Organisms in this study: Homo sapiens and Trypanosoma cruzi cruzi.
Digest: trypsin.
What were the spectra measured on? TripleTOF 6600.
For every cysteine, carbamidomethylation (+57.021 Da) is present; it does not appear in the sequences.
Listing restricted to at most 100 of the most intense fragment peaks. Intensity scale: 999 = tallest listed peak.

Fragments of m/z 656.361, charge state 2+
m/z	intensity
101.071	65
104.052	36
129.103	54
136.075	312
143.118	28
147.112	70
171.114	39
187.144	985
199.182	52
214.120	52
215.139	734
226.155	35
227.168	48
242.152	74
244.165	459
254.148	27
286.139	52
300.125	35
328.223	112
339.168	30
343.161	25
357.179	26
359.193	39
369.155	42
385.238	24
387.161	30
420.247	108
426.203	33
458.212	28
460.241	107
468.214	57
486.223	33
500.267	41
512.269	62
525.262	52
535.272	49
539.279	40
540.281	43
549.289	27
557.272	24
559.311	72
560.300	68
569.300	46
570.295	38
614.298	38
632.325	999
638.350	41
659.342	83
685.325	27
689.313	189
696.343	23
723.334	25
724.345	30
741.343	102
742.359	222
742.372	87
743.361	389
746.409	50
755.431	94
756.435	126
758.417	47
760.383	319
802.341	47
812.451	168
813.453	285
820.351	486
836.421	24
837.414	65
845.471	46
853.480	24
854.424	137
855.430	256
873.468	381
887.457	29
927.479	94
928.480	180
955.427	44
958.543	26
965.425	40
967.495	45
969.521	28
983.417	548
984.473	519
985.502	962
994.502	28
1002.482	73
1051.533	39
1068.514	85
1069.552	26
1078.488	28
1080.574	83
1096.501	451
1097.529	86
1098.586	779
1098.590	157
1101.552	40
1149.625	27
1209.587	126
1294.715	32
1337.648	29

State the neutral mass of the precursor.
Mass (neutral) 1310.707 Da, computed as (m/z − 1.00728) × 2.

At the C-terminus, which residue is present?
Lysine, K.

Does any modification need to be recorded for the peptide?
The answer is no.

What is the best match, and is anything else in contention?
TLLGDGPVVTDPK (99%)

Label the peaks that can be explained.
{"y1": 147.112, "y2": 244.165, "y3": 359.193, "y4": 460.241, "y5": 559.311, "y7": 755.431, "y8": 812.451, "y9": 927.479, "y11++": 549.289, "b2": 215.139, "b3": 328.223, "b5": 500.267, "y1-H2O": 129.103, "y2-H2O": 226.155, "b6-H2O": 539.279, "a2": 187.144, "internal GPV": 254.148, "internal LGD": 286.139, "internal LGDG": 343.161, "internal PVVTD": 512.269}

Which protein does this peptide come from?
Rho GDP-dissociation inhibitor 2 (ARHGDIB, P52566, Homo sapiens), residues 51 to 63.

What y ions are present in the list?
y1, y2, y3, y4, y5, y7, y8, y9 and y11.

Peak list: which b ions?
b2, b3 and b5.

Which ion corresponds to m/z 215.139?
m/z 215.139 is identified as b2, representing the first 2 residues (TL), charge 1+.